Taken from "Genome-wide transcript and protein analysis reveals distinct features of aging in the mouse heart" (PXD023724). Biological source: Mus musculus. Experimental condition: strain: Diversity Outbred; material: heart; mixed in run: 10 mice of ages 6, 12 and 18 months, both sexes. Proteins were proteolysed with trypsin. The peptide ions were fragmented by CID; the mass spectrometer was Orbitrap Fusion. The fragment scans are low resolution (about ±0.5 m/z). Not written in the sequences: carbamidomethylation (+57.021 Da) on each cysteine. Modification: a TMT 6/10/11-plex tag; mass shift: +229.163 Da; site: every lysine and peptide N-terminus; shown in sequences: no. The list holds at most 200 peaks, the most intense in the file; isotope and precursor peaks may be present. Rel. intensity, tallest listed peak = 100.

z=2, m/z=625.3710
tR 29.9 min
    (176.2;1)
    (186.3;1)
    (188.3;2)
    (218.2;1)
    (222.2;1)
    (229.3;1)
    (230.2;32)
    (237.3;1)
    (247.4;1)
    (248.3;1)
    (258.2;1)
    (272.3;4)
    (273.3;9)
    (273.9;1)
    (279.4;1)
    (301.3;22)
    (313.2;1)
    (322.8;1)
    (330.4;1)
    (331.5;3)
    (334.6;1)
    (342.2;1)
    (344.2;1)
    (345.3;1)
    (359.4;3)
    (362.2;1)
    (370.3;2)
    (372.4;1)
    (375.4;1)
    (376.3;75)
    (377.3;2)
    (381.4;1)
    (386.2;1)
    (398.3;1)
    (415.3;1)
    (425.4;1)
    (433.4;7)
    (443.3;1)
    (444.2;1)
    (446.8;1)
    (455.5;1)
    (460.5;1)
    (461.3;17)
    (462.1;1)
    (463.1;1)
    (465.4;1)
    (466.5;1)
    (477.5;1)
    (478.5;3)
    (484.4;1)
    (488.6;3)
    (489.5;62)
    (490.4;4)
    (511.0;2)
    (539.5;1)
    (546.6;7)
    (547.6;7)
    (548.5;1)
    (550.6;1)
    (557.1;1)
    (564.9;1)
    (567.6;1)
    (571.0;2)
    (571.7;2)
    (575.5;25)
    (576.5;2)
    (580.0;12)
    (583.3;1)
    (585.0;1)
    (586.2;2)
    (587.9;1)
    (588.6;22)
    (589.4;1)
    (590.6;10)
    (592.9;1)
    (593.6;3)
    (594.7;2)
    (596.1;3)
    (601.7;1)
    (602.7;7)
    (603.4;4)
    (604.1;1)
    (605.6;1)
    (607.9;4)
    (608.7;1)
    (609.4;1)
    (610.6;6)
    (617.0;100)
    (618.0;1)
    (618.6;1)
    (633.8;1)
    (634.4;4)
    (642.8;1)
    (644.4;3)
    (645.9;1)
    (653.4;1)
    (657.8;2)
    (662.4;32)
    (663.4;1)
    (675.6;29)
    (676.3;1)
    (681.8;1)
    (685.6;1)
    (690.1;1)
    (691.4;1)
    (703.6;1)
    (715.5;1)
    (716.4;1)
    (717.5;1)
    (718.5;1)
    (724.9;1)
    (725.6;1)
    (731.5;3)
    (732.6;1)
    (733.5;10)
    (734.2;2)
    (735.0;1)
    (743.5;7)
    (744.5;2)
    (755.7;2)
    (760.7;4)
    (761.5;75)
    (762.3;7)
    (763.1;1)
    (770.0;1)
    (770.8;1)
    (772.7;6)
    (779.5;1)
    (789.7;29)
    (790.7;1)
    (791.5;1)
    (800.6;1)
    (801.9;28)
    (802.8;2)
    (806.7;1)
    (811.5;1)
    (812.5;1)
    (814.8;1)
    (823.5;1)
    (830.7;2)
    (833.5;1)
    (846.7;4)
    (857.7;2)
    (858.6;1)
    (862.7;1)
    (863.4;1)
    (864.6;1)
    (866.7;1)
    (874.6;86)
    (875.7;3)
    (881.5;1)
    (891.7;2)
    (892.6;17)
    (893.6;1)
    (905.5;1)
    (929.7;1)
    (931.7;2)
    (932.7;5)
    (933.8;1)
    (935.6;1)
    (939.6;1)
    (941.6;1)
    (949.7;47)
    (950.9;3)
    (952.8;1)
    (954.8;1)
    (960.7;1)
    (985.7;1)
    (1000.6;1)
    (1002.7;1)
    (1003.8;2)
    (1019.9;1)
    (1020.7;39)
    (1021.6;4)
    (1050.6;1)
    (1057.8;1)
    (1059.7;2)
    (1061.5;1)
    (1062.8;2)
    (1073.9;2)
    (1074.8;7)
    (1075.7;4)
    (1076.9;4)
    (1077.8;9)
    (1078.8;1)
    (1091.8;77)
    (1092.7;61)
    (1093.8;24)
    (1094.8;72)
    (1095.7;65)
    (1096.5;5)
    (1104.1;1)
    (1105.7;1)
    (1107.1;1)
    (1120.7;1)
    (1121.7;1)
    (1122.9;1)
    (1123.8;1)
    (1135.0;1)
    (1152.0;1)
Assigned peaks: y1 +K at 376.3, y2 +I at 489.5, y3 +V at 588.6, y4 +S at 675.6, y5 +N at 789.7, y6 +C at 949.7, b1 +A at 301.3, b2 +C at 461.3, b3 +N at 575.5, b4 +S at 662.4, b5 +V at 761.5, b6 +I at 874.6, y1-NH3 at 359.4, y5-NH3 at 772.7, y6-NH3 at 932.7, b4-H2O at 644.4, b5-H2O at 743.5, b6-NH3 at 857.7, a1 at 273.3, a2 at 433.4, a4 at 634.4, a5 at 733.5, y1 M+1 at 377.3, y2 M+1 at 490.4, b3 M+1 at 576.5, b4 M+1 at 663.4, b5-H2O M+1 at 744.5, b5 M+1 at 762.3, y5 M+1 at 790.7, b6-NH3 M+1 at 858.6, b6 M+1 at 875.7, y6-NH3 M+1 at 933.8
Ranked matches:
* ACNSVIK (almost certain)
Monoisotopic mass: 1248.7266 Da; Mass error: +0.7 ppm; Matched intensity: 44%; Backbone bonds with an ion: 6 of 6; Neutral mass: 1248.727 Da